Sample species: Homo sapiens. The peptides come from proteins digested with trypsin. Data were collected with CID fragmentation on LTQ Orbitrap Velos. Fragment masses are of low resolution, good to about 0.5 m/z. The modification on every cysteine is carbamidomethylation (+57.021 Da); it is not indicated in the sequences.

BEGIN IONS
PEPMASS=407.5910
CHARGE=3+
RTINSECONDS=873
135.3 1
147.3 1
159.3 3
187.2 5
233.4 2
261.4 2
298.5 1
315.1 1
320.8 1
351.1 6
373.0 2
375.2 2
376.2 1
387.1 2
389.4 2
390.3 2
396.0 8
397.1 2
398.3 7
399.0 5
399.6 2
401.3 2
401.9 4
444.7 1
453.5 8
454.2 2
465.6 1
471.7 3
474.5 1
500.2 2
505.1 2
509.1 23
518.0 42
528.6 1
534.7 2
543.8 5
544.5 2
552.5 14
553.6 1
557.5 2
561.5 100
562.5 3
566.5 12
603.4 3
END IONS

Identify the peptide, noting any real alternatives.
VSELK(+6.02)EELK(+6.02)K(+6.02)
Reliability: 95%

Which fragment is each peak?
m/z 561.5: y9++
m/z 518.0: y8++
m/z 509.1: y8-H2O++
m/z 552.5: y9-H2O++
m/z 453.5: y7++
m/z 187.2: b2+

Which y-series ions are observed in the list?
y7, y8 and y9.

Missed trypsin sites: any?
The peptide contains none.